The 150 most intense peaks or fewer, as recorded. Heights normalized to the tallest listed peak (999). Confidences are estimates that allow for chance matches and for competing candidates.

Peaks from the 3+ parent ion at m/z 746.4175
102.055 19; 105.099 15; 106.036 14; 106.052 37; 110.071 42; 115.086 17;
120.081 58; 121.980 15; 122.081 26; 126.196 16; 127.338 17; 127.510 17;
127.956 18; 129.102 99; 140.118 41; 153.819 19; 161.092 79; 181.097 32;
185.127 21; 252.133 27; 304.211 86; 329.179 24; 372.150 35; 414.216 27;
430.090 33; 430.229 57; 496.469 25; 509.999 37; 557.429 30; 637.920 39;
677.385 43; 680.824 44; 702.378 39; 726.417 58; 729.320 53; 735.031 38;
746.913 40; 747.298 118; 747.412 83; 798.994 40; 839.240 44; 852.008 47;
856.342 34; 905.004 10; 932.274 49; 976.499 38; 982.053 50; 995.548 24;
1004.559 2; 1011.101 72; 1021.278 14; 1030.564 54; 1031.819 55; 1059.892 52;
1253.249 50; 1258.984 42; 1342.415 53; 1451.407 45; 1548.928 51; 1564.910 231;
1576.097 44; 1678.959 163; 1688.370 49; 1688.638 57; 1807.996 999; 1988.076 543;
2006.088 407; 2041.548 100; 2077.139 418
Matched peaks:
* 161.092 = y2 +AA
* 430.229 = y5 +PTA
* 726.417 = b14++
* 1564.910 = b15 +I
* 1678.959 = b16 +N
* 1807.996 = b17 +E
* 2006.088 = b19 +PT
* 2077.139 = b20 +A
* 1988.076 = b19-H2O
* 1030.564 = b20-NH3++
* 329.179 = int QIS
* 372.150 = int DAGQ
* 102.055 = imm(E)
Suggested sequence: KDAGQISGLNVLRVINEPTAAA 90%
Elemental formula: C96H165N29O32
Error: +5.9 ppm
Cleavages seen: 6 of 21
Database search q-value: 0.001
Organism: Bos taurus

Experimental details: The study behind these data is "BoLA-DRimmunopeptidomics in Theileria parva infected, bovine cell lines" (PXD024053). The sample was prepared from Bos taurus. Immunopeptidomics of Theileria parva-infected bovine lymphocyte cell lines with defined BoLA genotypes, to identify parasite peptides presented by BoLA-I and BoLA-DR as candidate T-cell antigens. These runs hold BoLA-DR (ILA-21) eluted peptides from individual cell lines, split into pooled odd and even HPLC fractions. Take into account that no protease digestion was applied to these peptides.